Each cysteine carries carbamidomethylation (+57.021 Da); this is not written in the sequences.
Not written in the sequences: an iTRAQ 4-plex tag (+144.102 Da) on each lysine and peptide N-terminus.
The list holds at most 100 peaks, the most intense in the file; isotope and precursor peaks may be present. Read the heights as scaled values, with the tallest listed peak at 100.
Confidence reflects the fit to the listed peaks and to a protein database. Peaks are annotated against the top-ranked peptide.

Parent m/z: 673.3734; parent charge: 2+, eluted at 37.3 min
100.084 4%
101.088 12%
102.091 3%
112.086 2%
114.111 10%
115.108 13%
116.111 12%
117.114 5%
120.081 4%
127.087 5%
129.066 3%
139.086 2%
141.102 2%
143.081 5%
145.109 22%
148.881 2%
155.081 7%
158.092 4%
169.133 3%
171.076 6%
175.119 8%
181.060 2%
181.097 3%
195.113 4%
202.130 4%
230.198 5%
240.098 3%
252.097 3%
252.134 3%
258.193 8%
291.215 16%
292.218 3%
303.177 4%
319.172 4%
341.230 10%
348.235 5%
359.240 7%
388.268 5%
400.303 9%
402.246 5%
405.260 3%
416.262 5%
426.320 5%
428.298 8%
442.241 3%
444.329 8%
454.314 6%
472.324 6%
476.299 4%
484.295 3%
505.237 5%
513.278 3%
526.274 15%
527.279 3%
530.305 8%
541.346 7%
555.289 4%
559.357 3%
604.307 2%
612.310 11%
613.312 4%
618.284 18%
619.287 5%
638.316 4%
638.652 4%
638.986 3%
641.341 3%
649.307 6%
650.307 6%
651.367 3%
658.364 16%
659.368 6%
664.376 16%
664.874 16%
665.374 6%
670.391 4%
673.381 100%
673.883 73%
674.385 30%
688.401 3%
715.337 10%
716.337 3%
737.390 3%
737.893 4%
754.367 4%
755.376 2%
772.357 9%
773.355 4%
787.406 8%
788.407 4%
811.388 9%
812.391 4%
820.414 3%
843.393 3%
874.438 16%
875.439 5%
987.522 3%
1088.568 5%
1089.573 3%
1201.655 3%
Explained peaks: y1 +R at 175.12 | y2 +Q at 303.18 | y3 +I at 416.26 | y4 +N at 530.31 | y5 +Q at 658.36 | y6 +E at 787.41 | y7 +S at 874.44 | y8 +I at 987.52 | y9 +T at 1088.57 | b1 +L at 258.19 | b2 +T at 359.24 | b3 +I at 472.32 | b4 +S at 559.36 | b5 +E at 688.40 | y1-NH3 at 158.09 | y4-NH3 at 513.28 | y5-NH3 at 641.34 | b2-H2O at 341.23 | b3-H2O at 454.31 | b4-H2O at 541.35 | b5-H2O at 670.39 | a1 at 230.20 | a3 at 444.33 | p-H2O(2+) at 664.38 | p(2+) at 673.38 | immonium R-NH3 at 112.09 | whole tag at 145.11 | tag reporter at 114.11 | tag reporter at 115.11 | tag reporter at 116.11 | tag reporter at 117.11 | y5 M+1 at 659.37 | p-H2O(2+) M+1 at 664.87 | p-H2O(2+) M+2 at 665.37 | p(2+) M+1 at 673.88 | p(2+) M+2 at 674.39 | y6 M+1 at 788.41 | y7 M+1 at 875.44 | y9 M+1 at 1089.57
Leading candidate: LTISEQNIQR
Conf.: 90%
Close rivals: none found
Monoisotopic mass: 1344.7483 Da
Mass error: -11.9 ppm
Bond coverage: 9 of 9
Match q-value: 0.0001
Protein: Apolipoprotein B-100 (APOB, P04114)
Location: 335-344
Protein's organism: Homo sapiens
Precursor neutral mass: 1344.732 Da
Residues the ladder does not order: none

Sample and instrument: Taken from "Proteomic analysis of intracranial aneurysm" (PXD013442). The sample under study is from Homo sapiens. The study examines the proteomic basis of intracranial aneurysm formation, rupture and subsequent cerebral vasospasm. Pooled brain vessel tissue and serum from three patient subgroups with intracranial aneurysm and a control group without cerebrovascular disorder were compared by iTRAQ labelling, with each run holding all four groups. Digestion of the proteins employed trypsin. Instrument: LTQ Orbitrap; fragmentation: HCD.